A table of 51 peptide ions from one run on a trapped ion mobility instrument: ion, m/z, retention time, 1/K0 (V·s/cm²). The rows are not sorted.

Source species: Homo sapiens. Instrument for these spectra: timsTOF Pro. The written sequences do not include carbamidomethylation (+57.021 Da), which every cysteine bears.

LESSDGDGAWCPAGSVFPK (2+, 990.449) RT 64.2 min; 1/K0 = 1.139
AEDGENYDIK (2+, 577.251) RT 26.0 min; 1/K0 = 0.894
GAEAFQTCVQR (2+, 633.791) RT 32.3 min; 1/K0 = 0.929
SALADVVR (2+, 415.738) RT 36.3 min; 1/K0 = 0.806
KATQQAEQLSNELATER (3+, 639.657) RT 38.7 min; 1/K0 = 0.883
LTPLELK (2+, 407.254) RT 45.3 min; 1/K0 = 0.799
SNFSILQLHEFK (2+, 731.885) RT 63.9 min; 1/K0 = 1.062
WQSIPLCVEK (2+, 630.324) RT 58.0 min; 1/K0 = 0.930
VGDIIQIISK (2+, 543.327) RT 64.7 min; 1/K0 = 0.873
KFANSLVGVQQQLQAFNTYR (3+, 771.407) RT 72.1 min; 1/K0 = 0.921
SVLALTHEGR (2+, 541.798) RT 30.9 min; 1/K0 = 0.900
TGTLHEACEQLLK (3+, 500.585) RT 39.4 min; 1/K0 = 0.764
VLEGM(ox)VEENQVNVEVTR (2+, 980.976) RT 49.8 min; 1/K0 = 1.134
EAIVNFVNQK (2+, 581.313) RT 48.4 min; 1/K0 = 0.911
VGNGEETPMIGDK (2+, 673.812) RT 34.4 min; 1/K0 = 0.939
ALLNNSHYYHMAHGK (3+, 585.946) RT 25.9 min; 1/K0 = 0.869
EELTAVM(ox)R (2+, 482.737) RT 26.8 min; 1/K0 = 0.826
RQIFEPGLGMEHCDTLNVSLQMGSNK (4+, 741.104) RT 67.5 min; 1/K0 = 1.006
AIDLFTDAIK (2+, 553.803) RT 70.1 min; 1/K0 = 0.903
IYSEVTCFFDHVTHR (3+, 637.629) RT 66.9 min; 1/K0 = 0.877
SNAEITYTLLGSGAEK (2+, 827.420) RT 59.4 min; 1/K0 = 1.046
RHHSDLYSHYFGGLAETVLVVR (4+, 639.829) RT 68.6 min; 1/K0 = 0.926
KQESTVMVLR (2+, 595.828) RT 29.2 min; 1/K0 = 0.917
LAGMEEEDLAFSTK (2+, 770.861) RT 59.3 min; 1/K0 = 1.032
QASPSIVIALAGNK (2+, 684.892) RT 61.4 min; 1/K0 = 0.983
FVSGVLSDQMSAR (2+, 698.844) RT 51.1 min; 1/K0 = 0.987
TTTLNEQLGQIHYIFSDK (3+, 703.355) RT 72.3 min; 1/K0 = 0.932
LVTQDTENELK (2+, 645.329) RT 33.6 min; 1/K0 = 0.962
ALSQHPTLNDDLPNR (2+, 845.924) RT 38.6 min; 1/K0 = 1.062
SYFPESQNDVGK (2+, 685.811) RT 38.2 min; 1/K0 = 0.986
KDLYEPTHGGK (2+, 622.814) RT 11.5 min; 1/K0 = 0.928
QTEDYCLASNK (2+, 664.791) RT 27.1 min; 1/K0 = 0.942
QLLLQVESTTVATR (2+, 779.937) RT 61.3 min; 1/K0 = 1.062
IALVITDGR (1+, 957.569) RT 49.9 min; 1/K0 = 1.242
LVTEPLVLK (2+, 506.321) RT 54.8 min; 1/K0 = 0.841
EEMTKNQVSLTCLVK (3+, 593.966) RT 52.2 min; 1/K0 = 0.825
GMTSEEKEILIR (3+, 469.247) RT 40.8 min; 1/K0 = 0.788
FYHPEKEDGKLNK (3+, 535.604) RT 20.2 min; 1/K0 = 0.836
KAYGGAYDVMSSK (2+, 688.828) RT 30.7 min; 1/K0 = 0.970
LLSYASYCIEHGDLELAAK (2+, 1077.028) RT 66.7 min; 1/K0 = 1.323
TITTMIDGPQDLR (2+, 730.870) RT 58.2 min; 1/K0 = 1.020
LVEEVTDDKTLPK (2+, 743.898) RT 39.0 min; 1/K0 = 1.066
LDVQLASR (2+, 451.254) RT 37.8 min; 1/K0 = 0.807
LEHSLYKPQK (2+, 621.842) RT 17.3 min; 1/K0 = 0.915
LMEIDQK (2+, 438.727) RT 30.2 min; 1/K0 = 0.801
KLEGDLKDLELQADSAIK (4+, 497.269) RT 61.5 min; 1/K0 = 0.810
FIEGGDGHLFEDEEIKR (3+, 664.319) RT 49.7 min; 1/K0 = 0.936
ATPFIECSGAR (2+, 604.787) RT 37.7 min; 1/K0 = 0.896
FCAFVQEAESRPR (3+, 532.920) RT 41.0 min; 1/K0 = 0.860
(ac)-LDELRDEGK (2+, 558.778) RT 33.7 min; 1/K0 = 0.886
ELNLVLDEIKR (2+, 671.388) RT 60.2 min; 1/K0 = 1.014